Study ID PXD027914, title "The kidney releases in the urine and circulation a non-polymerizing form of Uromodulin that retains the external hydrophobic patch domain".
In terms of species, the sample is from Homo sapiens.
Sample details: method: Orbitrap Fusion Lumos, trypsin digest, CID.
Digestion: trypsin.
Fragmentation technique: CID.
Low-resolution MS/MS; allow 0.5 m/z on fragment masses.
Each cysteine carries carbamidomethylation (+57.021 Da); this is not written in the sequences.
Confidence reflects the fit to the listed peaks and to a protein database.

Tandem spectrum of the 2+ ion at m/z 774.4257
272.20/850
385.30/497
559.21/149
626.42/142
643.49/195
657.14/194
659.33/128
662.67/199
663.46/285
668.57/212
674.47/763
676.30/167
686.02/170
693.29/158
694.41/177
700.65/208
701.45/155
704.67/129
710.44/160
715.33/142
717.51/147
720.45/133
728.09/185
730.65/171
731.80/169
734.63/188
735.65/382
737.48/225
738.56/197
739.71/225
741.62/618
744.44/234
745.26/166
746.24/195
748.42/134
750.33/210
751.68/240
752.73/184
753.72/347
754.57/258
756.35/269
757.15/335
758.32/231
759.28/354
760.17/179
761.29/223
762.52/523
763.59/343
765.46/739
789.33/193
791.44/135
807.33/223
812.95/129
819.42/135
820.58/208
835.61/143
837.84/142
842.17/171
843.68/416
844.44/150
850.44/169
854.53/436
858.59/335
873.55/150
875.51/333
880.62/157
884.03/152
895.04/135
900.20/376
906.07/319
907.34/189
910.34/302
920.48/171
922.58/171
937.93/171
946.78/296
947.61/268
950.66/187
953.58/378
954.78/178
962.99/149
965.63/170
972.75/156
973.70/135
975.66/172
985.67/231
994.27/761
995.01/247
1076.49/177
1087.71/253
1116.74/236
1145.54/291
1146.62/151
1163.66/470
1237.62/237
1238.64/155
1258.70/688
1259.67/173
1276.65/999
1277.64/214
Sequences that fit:
* SISGSYVLDQILPR 0.99
PTMs: none | Matched intensity: 28% | Cleavages seen: 8 of 13 | Source protein: Kallistatin (SERPINA4, P29622)
Interpreted peaks: 1276.65 is b12, 272.20 is y2, 674.47 is y12^2, 765.46 is parent-H2O^2, 1258.70 is b12-H2O, 741.62 is y6, 385.30 is y3, 1163.66 is b11, 854.53 is y7, 953.58 is y8, 1116.74 is y9, 1277.64 is b12+i, 694.41 is b7, 626.42 is y5